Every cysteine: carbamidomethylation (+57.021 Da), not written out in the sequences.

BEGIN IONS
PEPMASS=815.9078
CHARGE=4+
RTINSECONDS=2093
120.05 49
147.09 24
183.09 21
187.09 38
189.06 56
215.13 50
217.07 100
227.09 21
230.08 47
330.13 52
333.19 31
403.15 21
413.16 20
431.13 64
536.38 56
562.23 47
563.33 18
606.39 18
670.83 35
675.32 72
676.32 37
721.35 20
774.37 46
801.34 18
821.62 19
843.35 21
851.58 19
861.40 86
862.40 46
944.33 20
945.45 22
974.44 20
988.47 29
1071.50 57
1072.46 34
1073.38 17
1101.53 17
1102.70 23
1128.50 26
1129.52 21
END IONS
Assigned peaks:
120.05 imm F
147.09 y1
189.06 a2
217.07 b2
330.13 b3
333.19 y3
403.15 a4
413.16 b4-H2O
431.13 b4
536.38 y10++
562.23 y5
563.33 y5 iso1
675.32 y6
676.32 y6 iso1
774.37 y7
801.34 y15-H2O++
821.62 b14++
843.35 y8-H2O
861.40 y8
862.40 y8 iso1
944.33 y25+++
974.44 y9
1071.50 y10
1072.46 y10 iso1
1128.50 y11
1129.52 y11 iso1
Best hit: SELTPEELARQEEEEFNTGPLSVLTQSVK (firm, 99%)
Modified residues: none
Monoisotopic mass: 3259.6096 Da
Precursor error: -2.3 ppm
Share of listed intensity explained: 74%
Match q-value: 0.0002
Source protein: Probable small nuclear ribonucleoprotein Sm D2 (SmD2, Q9VI10)
Residues: 8-36

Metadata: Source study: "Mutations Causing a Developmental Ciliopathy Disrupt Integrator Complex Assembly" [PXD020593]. Species listed for the study: Drosophila melanogaster and Homo sapiens. The sample: strain: S2. Digestion protease: trypsin. Acquired on Orbitrap Fusion. Fragment m/z values are accurate only to about 0.5.